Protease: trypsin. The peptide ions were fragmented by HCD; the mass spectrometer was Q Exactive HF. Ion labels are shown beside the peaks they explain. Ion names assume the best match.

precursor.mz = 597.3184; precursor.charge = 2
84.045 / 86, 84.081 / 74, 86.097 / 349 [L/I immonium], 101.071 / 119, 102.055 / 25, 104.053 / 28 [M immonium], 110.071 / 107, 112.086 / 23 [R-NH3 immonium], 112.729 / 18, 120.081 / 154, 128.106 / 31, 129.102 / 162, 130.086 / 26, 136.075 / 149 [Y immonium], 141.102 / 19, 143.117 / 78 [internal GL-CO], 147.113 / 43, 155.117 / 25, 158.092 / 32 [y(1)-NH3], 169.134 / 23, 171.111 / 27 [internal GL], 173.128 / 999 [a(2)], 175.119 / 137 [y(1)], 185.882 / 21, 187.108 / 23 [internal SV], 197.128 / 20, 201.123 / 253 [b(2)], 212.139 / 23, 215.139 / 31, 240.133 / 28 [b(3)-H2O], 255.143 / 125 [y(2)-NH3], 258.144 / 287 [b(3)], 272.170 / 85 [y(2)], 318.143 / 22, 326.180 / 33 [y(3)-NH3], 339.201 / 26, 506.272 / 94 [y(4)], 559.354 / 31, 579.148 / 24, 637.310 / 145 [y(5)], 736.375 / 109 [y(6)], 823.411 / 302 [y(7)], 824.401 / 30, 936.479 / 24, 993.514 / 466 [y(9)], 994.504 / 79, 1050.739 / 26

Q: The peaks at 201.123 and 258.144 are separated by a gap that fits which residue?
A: Observed 57.021, residue mass 57.021, matched to glycine (G).

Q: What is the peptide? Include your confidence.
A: TVGLSVMYAPR (99%)

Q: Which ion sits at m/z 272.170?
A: Peak m/z 272.170 -> y(2): the last 2 residues (PR), charge 1+.

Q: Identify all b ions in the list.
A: b2 and b3.

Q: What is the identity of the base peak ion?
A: The ion a(2) gives the peak at m/z 173.128; it corresponds to the first 2 residues (TV), charge 1+, minus CO.

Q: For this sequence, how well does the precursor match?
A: Calculation gives m/z 597.3210, hence an error of -4.3 ppm.